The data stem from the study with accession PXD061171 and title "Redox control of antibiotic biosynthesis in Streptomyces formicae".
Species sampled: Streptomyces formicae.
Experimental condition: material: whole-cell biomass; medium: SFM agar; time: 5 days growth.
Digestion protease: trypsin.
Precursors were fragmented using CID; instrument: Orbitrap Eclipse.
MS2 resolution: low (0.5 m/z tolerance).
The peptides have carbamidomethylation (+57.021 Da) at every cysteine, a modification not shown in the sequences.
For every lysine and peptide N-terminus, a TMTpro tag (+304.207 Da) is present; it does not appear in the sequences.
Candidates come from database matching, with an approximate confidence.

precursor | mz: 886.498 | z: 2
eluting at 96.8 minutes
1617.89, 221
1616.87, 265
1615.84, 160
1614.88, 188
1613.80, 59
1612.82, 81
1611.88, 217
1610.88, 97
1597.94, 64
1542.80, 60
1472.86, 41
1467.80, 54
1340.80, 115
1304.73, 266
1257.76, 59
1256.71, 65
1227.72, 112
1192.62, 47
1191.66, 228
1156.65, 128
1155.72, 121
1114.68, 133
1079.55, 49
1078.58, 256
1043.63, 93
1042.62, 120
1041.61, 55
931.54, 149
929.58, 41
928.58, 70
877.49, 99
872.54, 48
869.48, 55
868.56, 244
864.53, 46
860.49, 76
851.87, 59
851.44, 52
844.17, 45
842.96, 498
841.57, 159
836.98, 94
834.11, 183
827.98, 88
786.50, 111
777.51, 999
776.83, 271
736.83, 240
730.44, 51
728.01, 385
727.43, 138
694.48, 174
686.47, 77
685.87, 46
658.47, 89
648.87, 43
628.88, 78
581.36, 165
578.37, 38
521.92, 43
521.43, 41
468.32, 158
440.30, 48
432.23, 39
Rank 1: YLLFSGELIGAER 99%
Modified residues: only the fixed ones
Chemical formula: C76[13C]7H131N17[15N]2O23
Share of listed intensity explained: 29%
Bonds covered: 9 of 12
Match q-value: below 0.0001
From protein: Enoyl-CoA hydratase (KY5_7118c, A0A291QKU7)
Location: 154-166
Species: Streptomyces formicae
Observed mass: 1770.981 Da
Stretches of unproven order: G6-E7, G10-E12
Identified fragments: 432.23 is y4, 440.30 is a1, 468.32 is b1, 581.36 is b2, 658.47 is y6, 694.48 is b3, 841.57 is b4, 877.49 is parent-H2O^2+, 928.58 is b5, 929.58 is b5 13C, 931.54 is y9, 1078.58 is y10, 1079.55 is y10 13C, 1114.68 is b7, 1191.66 is y11, 1192.62 is y11 13C, 1227.72 is b8, 1304.73 is y12, 1340.80 is b9, 1597.94 is b12